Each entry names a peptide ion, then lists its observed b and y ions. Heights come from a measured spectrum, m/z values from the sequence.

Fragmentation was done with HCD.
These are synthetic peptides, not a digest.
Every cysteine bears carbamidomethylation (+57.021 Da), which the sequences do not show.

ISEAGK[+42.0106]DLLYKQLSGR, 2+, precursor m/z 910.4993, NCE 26
1. (175.119, 50) y1+
2. (201.123, 60) b2+
3. (232.140, 130) y2+
4. (319.172, 270) y3+
5. (330.166, 70) b3+
6. (401.203, 90) b4+
7. (432.257, 250) y4+
8. (458.225, 30) b5+
9. (560.315, 480) y5+
10. (628.330, 100) b6+
11. (681.891, 150) y11++
12. (688.410, 549) y6+
13. (710.401, 460) y12++
14. (743.357, 350) b7+
15. (745.920, 999) y13++
16. (810.441, 739) y14++
17. (851.473, 869) y7+
18. (853.957, 959) y15++
19. (856.441, 220) b8+
20. (964.557, 549) y8+
21. (969.525, 150) b9+
22. (1077.641, 490) y9+
23. (1132.589, 110) b10+
24. (1192.668, 719) y10+
25. (1260.683, 60) b11+
26. (1362.774, 120) y11+
27. (1388.742, 120) b12+
28. (1419.795, 400) y12+
29. (1490.833, 150) y13+
30. (1501.826, 120) b13+

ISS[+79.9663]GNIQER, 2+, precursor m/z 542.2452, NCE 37
1. (175.119, 480) y1+
2. (201.123, 220) b2+
3. (273.156, 20) y4++
4. (304.162, 410) y2+
5. (330.177, 10) y5++
6. (432.220, 999) y3+
7. (539.186, 20) b5+
8. (545.304, 889) y4+
9. (659.347, 320) y5+
10. (716.369, 669) y6+
11. (883.367, 190) y7+
12. (970.399, 70) y8+

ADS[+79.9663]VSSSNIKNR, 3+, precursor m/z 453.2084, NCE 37
1. (175.119, 290) y1+
2. (187.071, 210) b2+
3. (209.132, 10) y3++
4. (265.674, 60) y4++
5. (289.162, 450) y2+
6. (322.696, 90) y5++
7. (354.070, 70) b3+
8. (366.212, 290) y6++
9. (409.728, 390) y7++
10. (417.257, 969) y3+
11. (453.244, 999) y8++
12. (502.778, 50) y9++
13. (530.341, 480) y4+
14. (644.384, 400) y5+
15. (731.416, 649) y6+
16. (818.448, 480) y7+
17. (905.480, 789) y8+
18. (1004.548, 20) y9+

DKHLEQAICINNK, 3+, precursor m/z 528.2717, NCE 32
1. (147.113, 50) y1+
2. (244.129, 70) b2+
3. (261.156, 110) y2+
4. (312.161, 50) b5++
5. (324.660, 80) y5++
6. (375.199, 300) y3+
7. (376.190, 80) b6++
8. (381.202, 80) y6++
9. (411.709, 180) b7++
10. (468.251, 60) b8++
11. (488.283, 270) y4+
12. (494.272, 70) b4+
13. (548.266, 30) b9++
14. (623.315, 70) b5+
15. (648.313, 999) y5+
16. (751.373, 60) b6+
17. (761.397, 230) y6+
18. (822.410, 310) b7+
19. (832.435, 120) y7+
20. (935.495, 60) b8+
21. (960.493, 10) y8+
22. (1095.525, 10) b9+

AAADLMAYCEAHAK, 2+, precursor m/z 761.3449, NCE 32
1. (143.081, 440) b2+
2. (147.113, 130) y1+
3. (214.119, 150) b3+
4. (218.150, 110) y2+
5. (329.146, 509) b4+
6. (355.209, 350) y3+
7. (426.246, 220) y4+
8. (439.695, 10) y7++
9. (442.230, 250) b5+
10. (475.213, 40) y8++
11. (540.734, 70) y9++
12. (555.289, 120) y5+
13. (573.270, 140) b6+
14. (597.276, 50) y10++
15. (644.307, 40) b7+
16. (654.789, 30) y11++
17. (688.292, 10) b13++
18. (690.308, 50) y12++
19. (715.319, 320) y6+
20. (725.826, 20) y13++
21. (878.383, 629) y7+
22. (949.420, 999) y8+
23. (1080.460, 809) y9+
24. (1096.444, 30) b10+
25. (1193.544, 210) y10+
26. (1304.540, 20) b12+
27. (1308.571, 130) y11+
28. (1375.577, 20) b13+
29. (1379.608, 60) y12+

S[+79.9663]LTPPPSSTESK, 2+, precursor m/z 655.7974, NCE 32
1. (147.113, 30) y1+
2. (234.145, 110) y2+
3. (281.090, 160) b2+
4. (368.180, 60) y7++
5. (382.137, 190) b3+
6. (416.706, 270) y8++
7. (464.235, 10) y4+
8. (465.232, 679) y9++
9. (515.756, 20) y10++
10. (551.267, 20) y5+
11. (638.299, 20) y6+
12. (735.352, 230) y7+
13. (832.405, 519) y8+
14. (929.457, 999) y9+
15. (1030.505, 20) y10+

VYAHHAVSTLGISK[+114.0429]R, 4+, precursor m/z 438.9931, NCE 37
1. (175.119, 290) y1+
2. (252.648, 20) y3++
3. (263.139, 80) b2+
4. (304.651, 20) b5++
5. (309.190, 10) y4++
6. (334.176, 10) b3+
7. (340.169, 140) b6++
8. (389.703, 110) b7++
9. (417.257, 130) y2+
10. (433.219, 70) b8++
11. (471.235, 50) b4+
12. (483.743, 30) b9++
13. (504.289, 999) y3+
14. (608.294, 110) b5+
15. (617.373, 410) y4+
16. (674.394, 749) y5+
17. (679.331, 320) b6+
18. (778.399, 130) b7+
19. (787.478, 90) y6+
20. (865.432, 30) b8+
21. (888.526, 20) y7+
22. (966.479, 20) b9+
23. (975.558, 20) y8+

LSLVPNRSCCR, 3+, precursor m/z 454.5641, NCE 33
1. (175.119, 50) y1+
2. (201.123, 190) b2+
3. (314.207, 20) b3+
4. (426.682, 20) y6++
5. (475.208, 779) y7++
6. (524.742, 290) y8++
7. (581.284, 669) y9++
8. (582.212, 30) y4+
9. (624.800, 999) y10++
10. (949.409, 10) y7+

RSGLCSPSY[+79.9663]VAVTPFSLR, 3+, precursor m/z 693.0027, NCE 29
1. (175.119, 40) y1+
2. (244.140, 10) b2+
3. (288.203, 10) y2+
4. (310.182, 270) y5++
5. (331.158, 10) b6++
6. (360.706, 110) y6++
7. (375.235, 40) y3+
8. (379.684, 50) b7++
9. (414.246, 40) b4+
10. (522.303, 70) y4+
11. (544.715, 350) b9++
12. (574.277, 150) b5+
13. (594.249, 280) b10++
14. (619.356, 999) y5+
15. (629.768, 270) b11++
16. (661.309, 400) b6+
17. (679.302, 40) b12++
18. (708.850, 90) y12++
19. (720.404, 809) y6+
20. (729.826, 100) b13++
21. (819.472, 679) y7+
22. (845.393, 120) b8+
23. (890.509, 549) y8+
24. (989.578, 120) y9+
25. (1088.423, 320) b9+
26. (1187.491, 120) b10+
27. (1232.608, 20) y10+
28. (1258.529, 230) b11+
29. (1319.640, 10) y11+
30. (1357.597, 50) b12+

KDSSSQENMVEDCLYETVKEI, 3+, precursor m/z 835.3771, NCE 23
1. (132.102, 320) y1+
2. (261.145, 280) y2+
3. (389.239, 999) y3+
4. (438.688, 200) b8++
5. (441.234, 80) y7++
6. (488.308, 220) y4+
7. (504.209, 380) b9++
8. (505.225, 70) b5+
9. (553.743, 150) b10++
10. (577.792, 100) y9++
11. (589.356, 370) y5+
12. (618.264, 130) b11++
13. (633.284, 100) b6+
14. (675.778, 140) b12++
15. (699.826, 60) y11++
16. (718.398, 480) y6+
17. (749.361, 80) y12++
18. (755.793, 230) b13++
19. (762.326, 170) b7+
20. (812.335, 220) b14++
21. (876.369, 350) b8+
22. (881.461, 619) y7+
23. (893.867, 140) b15++
24. (958.388, 170) b16++
25. (994.546, 170) y8+
26. (1007.410, 529) b9+
27. (1008.912, 280) b17++
28. (1058.446, 210) b18++
29. (1106.478, 310) b10+
30. (1154.576, 100) y9+
31. (1187.015, 719) b20++
32. (1235.521, 80) b11+
33. (1269.603, 160) y10+
34. (1398.646, 190) y11+